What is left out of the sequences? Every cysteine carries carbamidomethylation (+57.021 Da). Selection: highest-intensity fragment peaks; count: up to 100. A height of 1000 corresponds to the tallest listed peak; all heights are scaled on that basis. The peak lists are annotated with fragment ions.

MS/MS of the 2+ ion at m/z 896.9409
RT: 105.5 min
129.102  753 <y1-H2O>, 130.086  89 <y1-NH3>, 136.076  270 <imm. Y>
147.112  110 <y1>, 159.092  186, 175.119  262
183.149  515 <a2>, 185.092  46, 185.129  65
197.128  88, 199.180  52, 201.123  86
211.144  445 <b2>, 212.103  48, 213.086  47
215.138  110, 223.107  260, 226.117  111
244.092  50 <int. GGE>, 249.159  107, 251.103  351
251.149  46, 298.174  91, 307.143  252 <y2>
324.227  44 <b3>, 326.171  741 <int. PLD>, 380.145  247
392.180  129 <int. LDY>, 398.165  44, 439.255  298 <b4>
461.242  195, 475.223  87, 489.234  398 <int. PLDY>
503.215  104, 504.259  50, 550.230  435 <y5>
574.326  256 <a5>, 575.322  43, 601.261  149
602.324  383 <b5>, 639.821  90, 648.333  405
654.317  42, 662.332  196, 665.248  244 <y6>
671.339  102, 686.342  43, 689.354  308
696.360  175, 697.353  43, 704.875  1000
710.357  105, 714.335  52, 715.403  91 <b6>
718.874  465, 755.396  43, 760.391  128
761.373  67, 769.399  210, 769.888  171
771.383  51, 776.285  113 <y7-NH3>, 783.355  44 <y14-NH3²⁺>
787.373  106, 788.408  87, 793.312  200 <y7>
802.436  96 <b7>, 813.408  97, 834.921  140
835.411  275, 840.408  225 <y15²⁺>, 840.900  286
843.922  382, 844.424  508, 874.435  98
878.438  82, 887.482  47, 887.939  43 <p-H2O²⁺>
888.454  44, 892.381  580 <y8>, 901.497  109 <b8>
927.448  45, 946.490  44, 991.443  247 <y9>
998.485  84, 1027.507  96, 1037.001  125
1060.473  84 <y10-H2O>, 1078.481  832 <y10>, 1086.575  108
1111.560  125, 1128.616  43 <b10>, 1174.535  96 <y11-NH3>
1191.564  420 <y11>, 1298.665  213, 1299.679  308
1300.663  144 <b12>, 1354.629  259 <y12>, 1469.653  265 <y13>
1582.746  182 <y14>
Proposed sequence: IPLDYLSVVQDGGECK (99%)
Modifications: only the fixed ones | Error: -2.3 ppm | Share of listed intensity explained: 49% | Bond coverage: 14 of 15 | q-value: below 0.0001 | Neutral mass: 1791.867 Da | Order taken from the database: G13-E14

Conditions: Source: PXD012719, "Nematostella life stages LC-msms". This one is from Nematostella vectensis. enzyme=trypsin. MS2 spectra: HCD, acquired on Q Exactive.